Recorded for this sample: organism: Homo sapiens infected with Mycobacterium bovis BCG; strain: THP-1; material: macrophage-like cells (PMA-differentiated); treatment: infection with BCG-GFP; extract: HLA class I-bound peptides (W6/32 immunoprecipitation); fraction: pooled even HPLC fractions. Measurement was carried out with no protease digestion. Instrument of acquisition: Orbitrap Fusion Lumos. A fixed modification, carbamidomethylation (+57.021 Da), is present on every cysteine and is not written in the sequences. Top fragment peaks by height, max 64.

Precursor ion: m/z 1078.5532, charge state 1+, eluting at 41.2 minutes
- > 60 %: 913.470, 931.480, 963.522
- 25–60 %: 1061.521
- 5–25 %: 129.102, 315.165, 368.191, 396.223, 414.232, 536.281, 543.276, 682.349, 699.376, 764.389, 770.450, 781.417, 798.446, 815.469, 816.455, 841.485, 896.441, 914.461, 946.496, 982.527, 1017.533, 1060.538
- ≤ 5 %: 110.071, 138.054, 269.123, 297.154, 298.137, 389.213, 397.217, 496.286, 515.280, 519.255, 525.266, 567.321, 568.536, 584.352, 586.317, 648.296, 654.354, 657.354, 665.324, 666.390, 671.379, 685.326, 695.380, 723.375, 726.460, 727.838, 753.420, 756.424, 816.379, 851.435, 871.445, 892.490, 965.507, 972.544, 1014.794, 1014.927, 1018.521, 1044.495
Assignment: DAKVERVDF
ID confidence: confident, 99%
Modified residues: none | Elemental formula: C47H75N13O16 | Error: +0.4 ppm | Intensity explained: 61% | Cleavages seen: 8 of 8 | Source protein: Serpin B7 (SERPINB7, O75635)
Fragment ions: 315.165 b3, 396.223 b4-H2O, 414.232 b4, 515.280 a5, 519.255 y4-NH3, 525.266 b5-H2O, 536.281 y4, 543.276 b5, 648.296 y5-NH3, 665.324 y5, 671.379 a6, 682.349 b6-NH3, 699.376 b6, 764.389 y6, 770.450 a7, 781.417 b7-NH3, 798.446 b7, 892.490 y7, 896.441 b8-NH3, 913.470 b8, 946.496 y8-NH3, 963.522 y8, 1060.538 p-H2O, 1061.521 p-NH3